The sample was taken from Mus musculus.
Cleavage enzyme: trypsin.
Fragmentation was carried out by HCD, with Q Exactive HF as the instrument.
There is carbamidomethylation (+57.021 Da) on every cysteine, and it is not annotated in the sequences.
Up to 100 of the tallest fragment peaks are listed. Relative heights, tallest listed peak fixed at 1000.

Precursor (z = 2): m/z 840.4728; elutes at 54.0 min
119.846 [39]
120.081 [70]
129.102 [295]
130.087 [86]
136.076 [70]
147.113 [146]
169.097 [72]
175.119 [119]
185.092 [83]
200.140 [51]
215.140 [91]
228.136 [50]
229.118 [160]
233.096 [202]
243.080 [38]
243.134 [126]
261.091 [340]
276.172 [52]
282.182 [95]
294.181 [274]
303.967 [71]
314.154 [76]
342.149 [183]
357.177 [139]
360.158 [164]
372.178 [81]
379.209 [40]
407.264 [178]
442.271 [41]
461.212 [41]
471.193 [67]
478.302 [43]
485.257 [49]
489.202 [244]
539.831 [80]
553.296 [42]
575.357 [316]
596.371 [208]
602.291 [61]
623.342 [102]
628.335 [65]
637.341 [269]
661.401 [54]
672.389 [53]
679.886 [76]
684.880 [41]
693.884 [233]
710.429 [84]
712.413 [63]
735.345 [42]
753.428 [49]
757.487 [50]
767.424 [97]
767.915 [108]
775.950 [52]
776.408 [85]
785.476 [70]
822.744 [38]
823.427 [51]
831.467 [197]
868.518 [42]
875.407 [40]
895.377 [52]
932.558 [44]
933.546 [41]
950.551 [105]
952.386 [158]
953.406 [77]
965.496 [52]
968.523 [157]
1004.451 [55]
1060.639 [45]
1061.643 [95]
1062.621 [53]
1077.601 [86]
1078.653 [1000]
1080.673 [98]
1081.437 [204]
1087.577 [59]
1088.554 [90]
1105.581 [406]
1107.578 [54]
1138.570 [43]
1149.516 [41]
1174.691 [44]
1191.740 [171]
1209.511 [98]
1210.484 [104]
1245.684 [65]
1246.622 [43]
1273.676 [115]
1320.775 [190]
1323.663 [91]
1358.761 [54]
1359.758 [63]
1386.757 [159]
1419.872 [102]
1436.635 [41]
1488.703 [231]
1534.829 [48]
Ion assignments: 120.081 = imm(F) | 129.102 = y1-H2O | 130.087 = y1-NH3 | 147.113 = y1 | 169.097 = int(PA) | 229.118 = int(VE) | 233.096 = a2 | 243.080 = b2-H2O | 261.091 = b2 | 276.172 = y2-H2O | 282.182 = int(PAL) | 294.181 = y2 | 342.149 = b3-H2O | 360.158 = b3 | 407.264 = y3 | 471.193 = b4-H2O | 478.302 = y4 | 489.202 = b4 | 539.831 = y9++ | 553.296 = b9++ | 575.357 = y5 | 596.371 = y10++ | 602.291 = b5 | 628.335 = b11-H2O++ | 637.341 = b11++ | 684.880 = b12-H2O++ | 693.884 = b12++ | 710.429 = y12++ | 712.413 = y6 | 767.424 = b13++ | 775.950 = y13++ | 831.467 = prec-H2O++ | 868.518 = y7 | 968.523 = b8 | 1078.653 = y9 | 1087.577 = b9-H2O | 1088.554 = b9-NH3 | 1105.581 = b9 | 1191.740 = y10 | 1245.684 = a11 | 1273.676 = b11 | 1320.775 = y11 | 1358.761 = a12 | 1359.758 = a12 M+1 | 1386.757 = b12
Proposed peptide: EMVELPLRHPALFK
How sure: 99%
Modifications: none; Molecular formula: C78H126N20O19S; Calculated monoisotopic mass: 1678.9229 Da; Matched intensity: 63%; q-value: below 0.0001; Source protein: Transitional endoplasmic reticulum ATPase (Vcp, Q01853); Residues: 218-231; Organism: Mus musculus; Stretches of unproven order: P6-L7
Another precursor seems to contribute: IENLQEGCSYYFR, charge 2, m/z 839.88; its peaks: 175.119 = y1 | 243.134 = b2 | 357.177 = b3 | 735.345 = y5 | 895.377 = y6 | 1081.437 = y8 | 1436.635 = y11